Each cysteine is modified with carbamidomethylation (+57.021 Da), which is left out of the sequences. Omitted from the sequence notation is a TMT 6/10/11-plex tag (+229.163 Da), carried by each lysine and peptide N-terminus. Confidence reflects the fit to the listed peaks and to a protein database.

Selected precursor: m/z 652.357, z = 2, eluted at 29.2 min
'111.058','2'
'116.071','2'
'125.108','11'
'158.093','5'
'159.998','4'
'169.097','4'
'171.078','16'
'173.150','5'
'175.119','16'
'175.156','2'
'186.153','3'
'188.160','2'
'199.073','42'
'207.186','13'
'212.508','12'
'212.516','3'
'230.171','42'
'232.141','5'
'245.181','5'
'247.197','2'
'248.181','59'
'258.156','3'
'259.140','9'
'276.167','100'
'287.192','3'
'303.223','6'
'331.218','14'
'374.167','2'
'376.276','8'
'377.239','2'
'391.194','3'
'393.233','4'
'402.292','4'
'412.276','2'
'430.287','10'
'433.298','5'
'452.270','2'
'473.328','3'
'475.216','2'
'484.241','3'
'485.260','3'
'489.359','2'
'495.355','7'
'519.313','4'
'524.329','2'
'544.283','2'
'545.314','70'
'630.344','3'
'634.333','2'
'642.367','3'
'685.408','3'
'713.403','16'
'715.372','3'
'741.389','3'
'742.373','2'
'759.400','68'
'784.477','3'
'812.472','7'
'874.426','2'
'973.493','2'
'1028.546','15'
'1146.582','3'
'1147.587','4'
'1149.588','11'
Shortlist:
* TVDPAVTDTR | 0.99
Matched intensity: 61%
Backbone bonds with an ion: 9 of 9
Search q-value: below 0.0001
Order not fixed by the main ion series: none
Marked peaks:
mz,ion
158.093,y1-NH3
169.097,int PA
175.119,y1
230.171,intact tag
258.156,y2-H2O
259.140,y2-NH3
276.167,y2
303.223,a1
331.218,b1
374.167,y3-NH3
391.194,y3
402.292,a2
412.276,b2-H2O
430.287,b2
475.216,y4-NH3
484.241,int PAVTD
545.314,b3
642.367,b4
685.408,a5
713.403,b5
741.389,y7-H2O
742.373,y7-NH3
759.400,y7
784.477,a6
812.472,b6
874.426,y8
973.493,y9
1028.546,b8

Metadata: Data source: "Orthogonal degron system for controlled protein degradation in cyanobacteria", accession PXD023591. This sample is of Synechococcus elongatus PCC 7942 = FACHB-805 origin. Conditions of this sample: strain: PCC 7942; method: TMT labelling, nanoLC-MS/MS Q Exactive HF-X, HCD DDA; mixed conditions: uninduced, 2 h induced, 4 h induced degron system (3 replicates each). Digestion was done with trypsin.